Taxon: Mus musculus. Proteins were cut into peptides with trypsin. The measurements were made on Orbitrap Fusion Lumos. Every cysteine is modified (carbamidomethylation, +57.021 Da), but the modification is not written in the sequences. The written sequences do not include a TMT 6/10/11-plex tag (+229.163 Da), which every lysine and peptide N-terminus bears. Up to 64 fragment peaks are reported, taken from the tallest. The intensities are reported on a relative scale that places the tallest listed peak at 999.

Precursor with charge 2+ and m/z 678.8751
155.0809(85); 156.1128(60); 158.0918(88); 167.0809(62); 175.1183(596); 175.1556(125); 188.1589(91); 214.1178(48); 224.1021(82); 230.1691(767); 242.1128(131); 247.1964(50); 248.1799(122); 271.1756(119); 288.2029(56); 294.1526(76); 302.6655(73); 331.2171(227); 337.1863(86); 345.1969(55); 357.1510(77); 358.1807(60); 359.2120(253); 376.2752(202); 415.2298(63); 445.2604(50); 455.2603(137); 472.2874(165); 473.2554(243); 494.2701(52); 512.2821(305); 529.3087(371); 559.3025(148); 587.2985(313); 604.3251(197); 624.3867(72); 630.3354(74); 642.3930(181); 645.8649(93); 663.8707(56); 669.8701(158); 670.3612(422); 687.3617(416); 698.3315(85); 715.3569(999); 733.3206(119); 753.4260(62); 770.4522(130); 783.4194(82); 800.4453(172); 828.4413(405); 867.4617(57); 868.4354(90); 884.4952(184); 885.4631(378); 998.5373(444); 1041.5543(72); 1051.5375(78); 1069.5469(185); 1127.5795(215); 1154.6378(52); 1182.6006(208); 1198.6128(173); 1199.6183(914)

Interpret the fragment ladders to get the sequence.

The precursor at m/z 678.8751, charge 2+, has a neutral mass of 1355.736 Da.

y-ion series, C-terminus onward, starting at 19.018 (water plus a proton):
y1 175.1183: +156.1005 = R
y2 288.2029: +113.0846 = L/I
y4 472.2874: +184.0845 = possibly P + S
y5 529.3087: +57.0213 = G
y6 642.3930: +113.0843 = L/I
y7 770.4522: +128.0592 = Q
y8 884.4952: +114.0430 = N
y9 998.5373: +114.0421 = N
From the last y ion to the intact peptide (MH+): 358.21 = E with the terminal +229.16

The b series goes from the N-terminus, and its starting value is a proton (1.007):
b1 359.2120: +358.2047 = E with the terminal +229.16
b2 473.2554: +114.0434 = N
b3 587.2985: +114.0431 = N
b4 715.3569: +128.0584 = Q
b5 828.4413: +113.0844 = L/I
b6 885.4631: +57.0218 = G
b8 1069.5469: +184.0838 = possibly P + S
MH+ - H2O - last b ion: 269.19 = possibly L/I + R

Sequence with mass gaps: ENNQLG{184.0838}LR. I and L are not distinguished.

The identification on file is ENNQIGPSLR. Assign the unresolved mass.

184.0838 = PS (calculated 184.085)
Calculated mass 1355.736 Da; observed 1355.736 Da.

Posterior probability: 0.99
Peak annotations: 155.0809 -> int(GP) | 158.0918 -> y1-NH3 | 175.1183 -> y1 | 224.1021 -> int(GPS-H2O) | 230.1691 -> cleaved tag | 242.1128 -> int(GPS) | 271.1756 -> y2-NH3 | 288.2029 -> y2 | 331.2171 -> a1 | 357.1510 -> int(NNQ) | 359.2120 -> b1 | 445.2604 -> a2 | 455.2603 -> y4-NH3 | 472.2874 -> y4 | 473.2554 -> b2 | 512.2821 -> y5-NH3 | 529.3087 -> y5 | 559.3025 -> a3 | 587.2985 -> b3 | 624.3867 -> y6-H2O | 642.3930 -> y6 | 669.8701 -> p-H2O²⁺ | 670.3612 -> p-NH3²⁺ | 687.3617 -> a4 | 698.3315 -> b4-NH3 | 715.3569 -> b4 | 753.4260 -> y7-NH3 | 770.4522 -> y7 | 800.4453 -> a5 | 828.4413 -> b5 | 868.4354 -> b6-NH3 | 884.4952 -> y8 | 885.4631 -> b6 | 998.5373 -> y9 | 1041.5543 -> a8 | 1051.5375 -> b8-H2O | 1069.5469 -> b8